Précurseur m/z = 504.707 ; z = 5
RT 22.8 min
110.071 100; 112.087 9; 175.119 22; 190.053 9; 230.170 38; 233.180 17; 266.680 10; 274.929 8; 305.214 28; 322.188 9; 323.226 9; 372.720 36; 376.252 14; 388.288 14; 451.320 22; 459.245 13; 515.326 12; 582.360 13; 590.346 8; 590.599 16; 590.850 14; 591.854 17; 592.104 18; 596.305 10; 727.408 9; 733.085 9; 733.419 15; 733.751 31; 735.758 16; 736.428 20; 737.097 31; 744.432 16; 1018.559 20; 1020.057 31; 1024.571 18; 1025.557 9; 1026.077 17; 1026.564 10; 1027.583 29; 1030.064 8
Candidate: [+304.2071]-ARPDAEK[+304.2071]K[+304.2071]EMK[+304.2071], probability 99%
Molecular formula: C86[13C]28H195N21[15N]8O30S; Cleavages seen: 5 of 10; Protein match: Actin-related protein 2/3 complex subunit 2 (ARPC2, O15144); Observed mass: 2518.499 Da
Interpreted peaks: {"451.320": "y_1", "582.360": "y_2", "376.252": "b_1", "266.680": "b_2(2+)", "744.432": "b_4", "372.720": "b_4(2+)", "515.326": "b_2-NH3", "727.408": "b_4-NH3", "112.087": "imm R-NH3", "305.214": "cleaved tag"}

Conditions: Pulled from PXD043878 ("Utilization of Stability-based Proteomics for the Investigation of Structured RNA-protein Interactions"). Organism: Homo sapiens. Recorded for this sample: strain: LNCaP; material: nuclear lysate. The peptides result from digestion with trypsin. The spectra come from Orbitrap Exploris 480, and fragmentation was by HCD.